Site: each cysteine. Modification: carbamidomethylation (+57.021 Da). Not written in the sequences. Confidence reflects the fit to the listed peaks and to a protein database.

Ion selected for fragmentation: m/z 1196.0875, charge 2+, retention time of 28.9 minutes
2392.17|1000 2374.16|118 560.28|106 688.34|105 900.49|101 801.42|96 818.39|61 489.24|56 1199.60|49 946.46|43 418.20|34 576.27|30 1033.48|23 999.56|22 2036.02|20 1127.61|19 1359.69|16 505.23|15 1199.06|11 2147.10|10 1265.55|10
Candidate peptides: {"DELFALEQSCAQVVLQAANER": 0.99}
Formula: C101H163N29O36S
Theoretical neutral mass: 2390.1536 Da
Precursor mass error: +2.9 ppm
Cleavages seen: 14 of 20
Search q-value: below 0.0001
Protein's organism: Mus musculus
Observed mass: 2390.160 Da
Order not fixed by the main ion series: D1-E2, L3-F4, L6-E7, C10-A11, N19-R21
Peak assignments: y5 560.28, y6 688.34, y8 900.49, y7 801.42, b7 818.39, y4 489.24, b8 946.46, y3 418.20, b5 576.27, b9 1033.48, y9 999.56, y10 1127.61, b4 505.23, y19 2147.10

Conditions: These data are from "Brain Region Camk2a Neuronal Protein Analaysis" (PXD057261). Organism of origin: Mus musculus. Recorded for this sample: extract: BONCAT-labelled protein enrichment (DBCO beads). Digested with trypsin. Acquisition was done on timsTOF Pro.